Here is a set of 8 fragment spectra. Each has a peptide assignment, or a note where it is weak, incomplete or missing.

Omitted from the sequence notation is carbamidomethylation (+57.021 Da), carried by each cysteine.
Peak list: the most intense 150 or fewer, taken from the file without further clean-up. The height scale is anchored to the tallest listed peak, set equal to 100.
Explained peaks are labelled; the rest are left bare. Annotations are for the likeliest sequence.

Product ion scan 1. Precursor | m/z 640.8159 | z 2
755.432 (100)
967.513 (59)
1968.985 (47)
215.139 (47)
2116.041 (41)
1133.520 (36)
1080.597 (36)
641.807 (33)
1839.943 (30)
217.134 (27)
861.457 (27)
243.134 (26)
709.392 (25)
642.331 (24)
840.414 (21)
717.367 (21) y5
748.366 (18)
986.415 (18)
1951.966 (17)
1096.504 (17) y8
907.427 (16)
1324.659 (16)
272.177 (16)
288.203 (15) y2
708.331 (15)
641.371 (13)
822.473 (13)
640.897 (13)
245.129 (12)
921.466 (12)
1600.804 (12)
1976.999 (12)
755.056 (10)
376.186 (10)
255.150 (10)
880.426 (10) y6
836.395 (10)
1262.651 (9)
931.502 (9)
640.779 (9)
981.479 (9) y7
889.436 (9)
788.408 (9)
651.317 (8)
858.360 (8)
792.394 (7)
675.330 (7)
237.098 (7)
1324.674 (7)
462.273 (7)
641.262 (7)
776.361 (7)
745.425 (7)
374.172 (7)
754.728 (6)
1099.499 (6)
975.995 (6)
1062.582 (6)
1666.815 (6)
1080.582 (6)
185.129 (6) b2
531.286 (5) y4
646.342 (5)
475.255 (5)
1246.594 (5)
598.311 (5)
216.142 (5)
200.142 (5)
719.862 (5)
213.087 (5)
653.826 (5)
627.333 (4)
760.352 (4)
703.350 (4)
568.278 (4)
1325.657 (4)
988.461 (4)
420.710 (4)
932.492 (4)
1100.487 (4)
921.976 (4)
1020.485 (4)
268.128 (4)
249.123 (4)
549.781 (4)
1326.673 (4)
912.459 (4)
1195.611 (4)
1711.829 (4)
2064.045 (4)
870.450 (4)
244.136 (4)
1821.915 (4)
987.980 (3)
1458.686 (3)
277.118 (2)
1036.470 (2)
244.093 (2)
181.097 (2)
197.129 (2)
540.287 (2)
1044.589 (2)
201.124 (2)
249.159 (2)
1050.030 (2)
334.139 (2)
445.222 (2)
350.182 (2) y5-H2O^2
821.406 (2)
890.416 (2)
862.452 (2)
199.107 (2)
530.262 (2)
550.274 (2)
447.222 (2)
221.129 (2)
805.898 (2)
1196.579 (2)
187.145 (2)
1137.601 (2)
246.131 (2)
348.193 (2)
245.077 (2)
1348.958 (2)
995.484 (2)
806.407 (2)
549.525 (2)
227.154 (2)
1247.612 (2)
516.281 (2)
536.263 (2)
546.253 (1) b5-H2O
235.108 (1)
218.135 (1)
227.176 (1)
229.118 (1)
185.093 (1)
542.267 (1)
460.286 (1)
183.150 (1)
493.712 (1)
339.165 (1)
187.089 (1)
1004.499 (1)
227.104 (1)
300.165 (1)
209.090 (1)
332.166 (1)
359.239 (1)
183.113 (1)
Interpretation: ALDTYWS[+27.9949]QLR (confidence 40%)

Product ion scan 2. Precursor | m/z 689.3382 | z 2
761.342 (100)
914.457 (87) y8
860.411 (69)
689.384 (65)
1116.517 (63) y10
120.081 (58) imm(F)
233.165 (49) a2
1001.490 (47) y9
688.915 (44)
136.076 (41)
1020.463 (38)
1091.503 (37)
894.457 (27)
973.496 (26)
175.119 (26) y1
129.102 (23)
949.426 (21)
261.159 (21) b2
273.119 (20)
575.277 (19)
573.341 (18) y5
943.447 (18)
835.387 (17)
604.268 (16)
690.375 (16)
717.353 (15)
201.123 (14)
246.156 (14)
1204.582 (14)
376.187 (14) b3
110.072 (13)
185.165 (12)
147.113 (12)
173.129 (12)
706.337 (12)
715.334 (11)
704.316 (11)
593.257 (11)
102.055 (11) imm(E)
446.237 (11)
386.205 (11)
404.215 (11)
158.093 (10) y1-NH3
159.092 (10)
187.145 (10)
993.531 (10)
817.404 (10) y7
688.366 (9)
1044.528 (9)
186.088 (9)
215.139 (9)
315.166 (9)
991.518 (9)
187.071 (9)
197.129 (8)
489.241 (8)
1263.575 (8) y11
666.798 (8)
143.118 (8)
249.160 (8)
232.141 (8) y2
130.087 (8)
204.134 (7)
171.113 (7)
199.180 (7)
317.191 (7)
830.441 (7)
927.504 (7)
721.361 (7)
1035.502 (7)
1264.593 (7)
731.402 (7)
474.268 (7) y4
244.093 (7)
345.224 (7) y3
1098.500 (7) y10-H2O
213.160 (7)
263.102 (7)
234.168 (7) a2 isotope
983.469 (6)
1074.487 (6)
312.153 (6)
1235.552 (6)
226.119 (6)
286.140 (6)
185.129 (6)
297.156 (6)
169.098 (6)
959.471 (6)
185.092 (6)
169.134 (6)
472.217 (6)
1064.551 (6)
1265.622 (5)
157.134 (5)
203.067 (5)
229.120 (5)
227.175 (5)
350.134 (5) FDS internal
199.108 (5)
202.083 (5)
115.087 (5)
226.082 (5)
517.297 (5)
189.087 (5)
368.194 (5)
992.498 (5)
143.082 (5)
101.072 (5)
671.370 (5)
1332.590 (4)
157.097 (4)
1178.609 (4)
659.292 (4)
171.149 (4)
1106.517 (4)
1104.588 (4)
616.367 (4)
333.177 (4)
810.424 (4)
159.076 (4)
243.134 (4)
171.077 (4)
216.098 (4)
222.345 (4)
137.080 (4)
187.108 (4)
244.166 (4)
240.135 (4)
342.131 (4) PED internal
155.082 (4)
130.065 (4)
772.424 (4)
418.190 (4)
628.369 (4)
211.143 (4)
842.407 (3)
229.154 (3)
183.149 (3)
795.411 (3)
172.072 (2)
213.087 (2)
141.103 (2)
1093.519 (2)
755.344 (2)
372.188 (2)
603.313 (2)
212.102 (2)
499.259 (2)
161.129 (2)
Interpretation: IFDSPEDVEIGR at M+1 (confidence 99%)
Formula: C60H93N15O22
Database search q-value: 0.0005
Protein match: alpha-1,2-Mannosidase (SMACR_03674, A0A8S9A1U4)

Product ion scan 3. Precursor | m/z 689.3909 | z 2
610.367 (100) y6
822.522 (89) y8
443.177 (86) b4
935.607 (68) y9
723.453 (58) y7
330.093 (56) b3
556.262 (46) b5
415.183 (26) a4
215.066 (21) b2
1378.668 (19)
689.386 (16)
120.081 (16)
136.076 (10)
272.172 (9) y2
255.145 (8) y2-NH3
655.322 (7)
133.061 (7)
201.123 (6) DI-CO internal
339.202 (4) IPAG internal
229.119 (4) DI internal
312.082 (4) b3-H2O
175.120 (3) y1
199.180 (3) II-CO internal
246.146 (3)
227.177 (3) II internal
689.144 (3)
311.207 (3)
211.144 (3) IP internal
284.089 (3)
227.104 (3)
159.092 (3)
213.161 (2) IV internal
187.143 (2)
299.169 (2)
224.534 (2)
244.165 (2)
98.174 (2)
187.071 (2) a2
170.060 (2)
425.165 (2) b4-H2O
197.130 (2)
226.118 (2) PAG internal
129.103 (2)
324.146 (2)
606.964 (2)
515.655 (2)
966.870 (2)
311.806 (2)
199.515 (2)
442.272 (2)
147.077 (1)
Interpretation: [+27.9949]-DADIIVIPAGIPR (confidence 85%)
Formula: C62H104N16O19
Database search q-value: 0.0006
Protein match: Malate dehydrogenase (SMACR_07106, A0A8S8ZPP0)

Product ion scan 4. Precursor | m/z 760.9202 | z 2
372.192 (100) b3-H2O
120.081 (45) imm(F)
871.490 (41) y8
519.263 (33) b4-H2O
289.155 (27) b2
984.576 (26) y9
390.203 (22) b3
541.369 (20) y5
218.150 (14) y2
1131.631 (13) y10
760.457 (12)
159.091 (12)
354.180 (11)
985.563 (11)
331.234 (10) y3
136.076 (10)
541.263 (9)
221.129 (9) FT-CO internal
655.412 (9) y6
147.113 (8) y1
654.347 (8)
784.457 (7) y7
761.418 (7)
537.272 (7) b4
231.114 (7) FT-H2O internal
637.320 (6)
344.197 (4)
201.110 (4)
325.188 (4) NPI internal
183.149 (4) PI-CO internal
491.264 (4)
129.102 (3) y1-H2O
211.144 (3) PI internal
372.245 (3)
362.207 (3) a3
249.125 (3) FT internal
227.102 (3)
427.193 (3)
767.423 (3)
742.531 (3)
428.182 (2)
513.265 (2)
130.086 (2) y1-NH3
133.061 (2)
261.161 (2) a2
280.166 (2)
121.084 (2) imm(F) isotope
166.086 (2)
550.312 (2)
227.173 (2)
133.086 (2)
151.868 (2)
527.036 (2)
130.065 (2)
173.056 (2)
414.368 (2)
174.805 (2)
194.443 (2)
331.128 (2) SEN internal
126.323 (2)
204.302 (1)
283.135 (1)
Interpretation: [+27.9949]-LFTFISENPIIAK (confidence 85%)
Formula: C73H113N15O20
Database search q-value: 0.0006
Protein match: Endoplasmic reticulum transmembrane protein (SMACR_05764, A0A8S8ZNT9)

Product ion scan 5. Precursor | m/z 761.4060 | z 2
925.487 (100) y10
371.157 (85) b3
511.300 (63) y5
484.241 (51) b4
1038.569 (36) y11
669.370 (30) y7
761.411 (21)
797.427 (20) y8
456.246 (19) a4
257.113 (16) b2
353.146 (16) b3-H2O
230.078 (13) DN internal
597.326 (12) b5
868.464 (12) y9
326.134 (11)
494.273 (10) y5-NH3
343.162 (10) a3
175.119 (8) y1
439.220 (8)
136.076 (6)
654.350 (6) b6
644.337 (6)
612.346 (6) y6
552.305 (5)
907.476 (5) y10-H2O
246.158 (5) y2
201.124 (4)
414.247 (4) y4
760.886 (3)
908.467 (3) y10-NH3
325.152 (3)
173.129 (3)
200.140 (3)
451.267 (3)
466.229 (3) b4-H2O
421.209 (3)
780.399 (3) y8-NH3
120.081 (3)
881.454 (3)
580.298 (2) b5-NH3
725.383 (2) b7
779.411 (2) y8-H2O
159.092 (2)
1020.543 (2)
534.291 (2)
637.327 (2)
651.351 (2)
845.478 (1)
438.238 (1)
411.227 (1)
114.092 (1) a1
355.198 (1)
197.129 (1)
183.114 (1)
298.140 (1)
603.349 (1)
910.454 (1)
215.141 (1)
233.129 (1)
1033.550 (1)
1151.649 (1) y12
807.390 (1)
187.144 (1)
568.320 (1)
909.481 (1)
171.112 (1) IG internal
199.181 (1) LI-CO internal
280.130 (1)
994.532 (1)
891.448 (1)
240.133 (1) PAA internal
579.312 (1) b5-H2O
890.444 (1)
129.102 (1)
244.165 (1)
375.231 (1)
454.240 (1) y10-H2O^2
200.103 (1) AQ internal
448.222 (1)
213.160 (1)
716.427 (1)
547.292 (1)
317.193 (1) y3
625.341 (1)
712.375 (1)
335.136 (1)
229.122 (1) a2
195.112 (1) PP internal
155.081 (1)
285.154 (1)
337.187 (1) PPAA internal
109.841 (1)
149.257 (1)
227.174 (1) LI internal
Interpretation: [+27.9949]-IDNLIGAQGTPPAAR (confidence 85%)
Formula: C65H108N20O22
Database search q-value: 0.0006
Protein match: Nucleoporin POM33 (SMACR_00774, A0A8S8ZVA8)

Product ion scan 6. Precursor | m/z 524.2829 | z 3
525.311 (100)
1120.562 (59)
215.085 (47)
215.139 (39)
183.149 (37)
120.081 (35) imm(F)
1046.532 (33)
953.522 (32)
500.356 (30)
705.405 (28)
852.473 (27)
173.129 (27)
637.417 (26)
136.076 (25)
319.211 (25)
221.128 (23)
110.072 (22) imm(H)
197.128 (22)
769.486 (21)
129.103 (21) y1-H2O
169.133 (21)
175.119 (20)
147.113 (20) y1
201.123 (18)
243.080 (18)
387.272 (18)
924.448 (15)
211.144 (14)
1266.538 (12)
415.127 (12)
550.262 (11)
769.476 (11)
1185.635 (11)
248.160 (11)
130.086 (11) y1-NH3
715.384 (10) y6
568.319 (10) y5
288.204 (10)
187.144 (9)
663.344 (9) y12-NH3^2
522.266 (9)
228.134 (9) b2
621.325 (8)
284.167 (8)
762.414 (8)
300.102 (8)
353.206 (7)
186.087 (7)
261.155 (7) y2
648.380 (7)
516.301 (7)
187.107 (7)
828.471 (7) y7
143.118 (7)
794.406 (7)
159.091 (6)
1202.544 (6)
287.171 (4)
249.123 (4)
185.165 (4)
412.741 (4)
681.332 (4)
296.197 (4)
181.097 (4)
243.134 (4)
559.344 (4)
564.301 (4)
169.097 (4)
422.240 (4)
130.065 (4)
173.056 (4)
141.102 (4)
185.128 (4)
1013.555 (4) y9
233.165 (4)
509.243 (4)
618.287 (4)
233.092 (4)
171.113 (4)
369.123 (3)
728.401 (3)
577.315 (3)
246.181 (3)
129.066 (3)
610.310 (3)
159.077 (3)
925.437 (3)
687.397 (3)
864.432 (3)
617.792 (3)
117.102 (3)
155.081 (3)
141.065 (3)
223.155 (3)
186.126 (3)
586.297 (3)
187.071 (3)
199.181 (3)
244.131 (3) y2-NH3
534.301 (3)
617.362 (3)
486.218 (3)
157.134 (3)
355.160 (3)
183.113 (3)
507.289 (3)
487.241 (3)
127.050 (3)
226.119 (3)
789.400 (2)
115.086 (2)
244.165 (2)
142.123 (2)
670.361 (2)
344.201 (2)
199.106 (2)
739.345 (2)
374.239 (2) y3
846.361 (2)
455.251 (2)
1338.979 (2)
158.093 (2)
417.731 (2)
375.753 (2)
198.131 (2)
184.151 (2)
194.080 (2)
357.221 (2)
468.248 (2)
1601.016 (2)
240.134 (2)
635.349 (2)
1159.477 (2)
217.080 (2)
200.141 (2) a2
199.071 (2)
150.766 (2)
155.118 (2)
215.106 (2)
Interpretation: VQESIGQIFGHLNK at M+1 (confidence 90%)
Formula: C70H112N20O21
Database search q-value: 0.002
Protein match: Dynein heavy chain, cytoplasmic (SMACR_00761, A0A8S9A2I0)

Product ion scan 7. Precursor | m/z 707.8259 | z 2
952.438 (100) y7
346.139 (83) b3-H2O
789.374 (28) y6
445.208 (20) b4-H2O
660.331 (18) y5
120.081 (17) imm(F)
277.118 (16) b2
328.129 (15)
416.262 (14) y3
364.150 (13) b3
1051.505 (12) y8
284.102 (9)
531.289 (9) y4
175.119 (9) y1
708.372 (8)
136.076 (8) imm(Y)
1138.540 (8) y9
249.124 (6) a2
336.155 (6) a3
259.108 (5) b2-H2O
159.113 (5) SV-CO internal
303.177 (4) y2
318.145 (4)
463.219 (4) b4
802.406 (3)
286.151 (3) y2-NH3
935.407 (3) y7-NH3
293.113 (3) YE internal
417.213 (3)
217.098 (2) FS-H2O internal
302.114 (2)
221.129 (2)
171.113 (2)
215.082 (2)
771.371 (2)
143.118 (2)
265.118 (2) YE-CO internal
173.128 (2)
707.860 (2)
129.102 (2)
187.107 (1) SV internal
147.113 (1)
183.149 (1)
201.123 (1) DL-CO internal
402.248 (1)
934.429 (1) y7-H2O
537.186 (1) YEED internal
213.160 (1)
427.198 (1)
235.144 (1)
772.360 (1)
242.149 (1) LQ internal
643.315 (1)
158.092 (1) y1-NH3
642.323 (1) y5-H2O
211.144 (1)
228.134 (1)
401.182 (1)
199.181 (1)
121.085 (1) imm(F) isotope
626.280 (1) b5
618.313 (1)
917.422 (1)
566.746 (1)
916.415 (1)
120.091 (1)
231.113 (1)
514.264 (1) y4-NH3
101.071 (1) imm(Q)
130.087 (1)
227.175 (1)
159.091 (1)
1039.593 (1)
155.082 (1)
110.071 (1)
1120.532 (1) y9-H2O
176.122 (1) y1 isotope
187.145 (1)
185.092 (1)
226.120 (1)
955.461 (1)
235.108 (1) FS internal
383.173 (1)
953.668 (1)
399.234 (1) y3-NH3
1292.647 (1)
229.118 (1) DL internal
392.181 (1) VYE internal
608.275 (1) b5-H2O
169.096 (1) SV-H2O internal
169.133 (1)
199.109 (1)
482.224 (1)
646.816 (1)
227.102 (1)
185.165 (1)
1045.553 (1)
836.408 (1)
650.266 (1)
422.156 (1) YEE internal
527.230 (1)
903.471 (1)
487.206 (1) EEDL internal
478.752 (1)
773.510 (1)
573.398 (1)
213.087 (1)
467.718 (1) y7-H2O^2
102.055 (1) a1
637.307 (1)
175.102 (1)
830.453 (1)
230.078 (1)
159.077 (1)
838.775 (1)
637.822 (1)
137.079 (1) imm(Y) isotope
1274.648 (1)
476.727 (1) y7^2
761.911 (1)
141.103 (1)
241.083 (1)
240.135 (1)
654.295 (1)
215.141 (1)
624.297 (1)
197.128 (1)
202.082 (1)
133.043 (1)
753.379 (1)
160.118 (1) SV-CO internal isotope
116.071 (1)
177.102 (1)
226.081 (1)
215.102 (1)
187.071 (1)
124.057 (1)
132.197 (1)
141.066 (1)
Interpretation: [+27.9949]-TFSVYEEDLQR (confidence 85%)
Formula: C62H91N15O23
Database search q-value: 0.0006

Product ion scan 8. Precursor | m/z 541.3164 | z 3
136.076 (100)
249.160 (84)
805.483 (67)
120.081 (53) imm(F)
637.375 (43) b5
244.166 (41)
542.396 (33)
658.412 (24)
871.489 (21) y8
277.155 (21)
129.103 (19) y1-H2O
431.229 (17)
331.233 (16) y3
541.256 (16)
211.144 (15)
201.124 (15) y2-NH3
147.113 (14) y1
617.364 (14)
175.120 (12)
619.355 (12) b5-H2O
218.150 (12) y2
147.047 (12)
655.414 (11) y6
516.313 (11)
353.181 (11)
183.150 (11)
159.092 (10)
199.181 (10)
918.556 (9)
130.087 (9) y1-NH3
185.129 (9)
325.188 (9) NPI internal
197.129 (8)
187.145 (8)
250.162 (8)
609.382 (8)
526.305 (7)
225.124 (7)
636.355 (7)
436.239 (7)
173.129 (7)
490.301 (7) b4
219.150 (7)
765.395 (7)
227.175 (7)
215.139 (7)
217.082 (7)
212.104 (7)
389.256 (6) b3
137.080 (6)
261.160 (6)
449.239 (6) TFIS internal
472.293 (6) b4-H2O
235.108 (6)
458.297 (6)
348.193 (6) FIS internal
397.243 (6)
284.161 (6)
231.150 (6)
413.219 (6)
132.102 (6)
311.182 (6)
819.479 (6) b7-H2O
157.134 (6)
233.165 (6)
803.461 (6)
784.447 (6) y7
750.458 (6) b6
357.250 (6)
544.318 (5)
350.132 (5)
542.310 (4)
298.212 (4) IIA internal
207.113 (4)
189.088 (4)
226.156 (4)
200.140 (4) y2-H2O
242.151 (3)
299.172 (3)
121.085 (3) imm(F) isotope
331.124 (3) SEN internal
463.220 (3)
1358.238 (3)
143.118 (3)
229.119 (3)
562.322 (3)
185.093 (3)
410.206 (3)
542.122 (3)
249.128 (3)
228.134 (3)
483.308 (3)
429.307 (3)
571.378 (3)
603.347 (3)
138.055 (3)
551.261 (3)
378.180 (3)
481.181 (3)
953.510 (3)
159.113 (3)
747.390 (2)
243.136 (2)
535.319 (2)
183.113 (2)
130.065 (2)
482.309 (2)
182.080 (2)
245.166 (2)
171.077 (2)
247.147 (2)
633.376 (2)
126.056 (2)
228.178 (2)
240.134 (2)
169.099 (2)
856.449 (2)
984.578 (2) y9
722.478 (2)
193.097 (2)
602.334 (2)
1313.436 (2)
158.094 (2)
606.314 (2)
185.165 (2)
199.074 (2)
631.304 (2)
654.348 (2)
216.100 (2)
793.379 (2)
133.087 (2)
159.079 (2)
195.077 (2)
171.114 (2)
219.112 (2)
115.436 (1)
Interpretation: KLFTFISENPIIAK at M+1 (confidence 99%)
Formula: C78H125N17O20
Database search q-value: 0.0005
Protein match: Endoplasmic reticulum transmembrane protein (SMACR_05764, A0A8S8ZNT9)

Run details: organism=Sordaria macrospora. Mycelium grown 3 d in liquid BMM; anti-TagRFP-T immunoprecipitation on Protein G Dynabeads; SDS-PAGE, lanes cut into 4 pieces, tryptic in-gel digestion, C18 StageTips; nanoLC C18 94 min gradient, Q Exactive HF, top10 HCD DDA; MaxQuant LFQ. Proteins were subjected to digestion with trypsin. Acquisition instrument: Q Exactive HF. Fragment m/z values are singly charged equivalents where a charge could be assigned, and as recorded otherwise.